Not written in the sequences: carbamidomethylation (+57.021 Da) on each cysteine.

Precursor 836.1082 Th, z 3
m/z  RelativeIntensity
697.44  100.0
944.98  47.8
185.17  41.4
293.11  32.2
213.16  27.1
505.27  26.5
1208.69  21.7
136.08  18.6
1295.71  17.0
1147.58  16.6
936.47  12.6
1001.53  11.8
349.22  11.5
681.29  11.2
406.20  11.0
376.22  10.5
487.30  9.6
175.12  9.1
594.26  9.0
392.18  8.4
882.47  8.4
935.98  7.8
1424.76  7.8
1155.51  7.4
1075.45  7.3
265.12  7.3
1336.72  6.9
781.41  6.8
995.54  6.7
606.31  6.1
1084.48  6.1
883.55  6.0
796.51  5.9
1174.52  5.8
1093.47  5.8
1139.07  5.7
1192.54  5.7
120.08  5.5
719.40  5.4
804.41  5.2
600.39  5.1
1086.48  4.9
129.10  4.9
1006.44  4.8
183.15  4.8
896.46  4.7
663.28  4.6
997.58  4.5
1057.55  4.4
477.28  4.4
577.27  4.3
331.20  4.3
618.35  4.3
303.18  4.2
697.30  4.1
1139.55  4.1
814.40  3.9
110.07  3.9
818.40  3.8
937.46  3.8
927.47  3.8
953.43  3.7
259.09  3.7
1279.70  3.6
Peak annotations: 175.12 (y1 +R), 303.18 (y2 +Q), 487.30 (y4 +AL), 600.39 (y5 +L), 697.44 (y6 +P), 349.22 (y6++), 796.51 (y7 +V), 883.55 (y8 +S), 997.58 (y9 +N), 1208.69 (y11 +PN), 1295.71 (y12 +S), 1424.76 (y13 +E), 781.41 (y14++ +H), 896.46 (y16++ +TE), 944.98 (y17++ +P), 1001.53 (y18++ +I), 1147.58 (y20++ +YE), 213.16 (b2 +LV), 376.22 (b3 +Y), 505.27 (b4 +E), 618.35 (b5 +I), 935.98 (y17-H2O++), 936.47 (y17-NH3++), 1139.07 (y20-NH3++), 185.17 (a2), 477.28 (a4), 265.12 (YE-CO internal), 293.11 (YE internal), 392.18 (VYE internal), 406.20 (YEI internal), 594.26 (PTEHE internal), 681.29 (PTEHES internal), 110.07 (imm(H)), 136.08 (imm(Y))
Top candidate: LVYEIPTEHESPNNSVPLALQR
Match confidence: secure, 99%
Matched intensity: 78% | Order not fixed by the main ion series: L1-V2, T7-E8, P12-N13, A19-L20

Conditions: The proteins had been digested by trypsin. How were the ions fragmented? By HCD.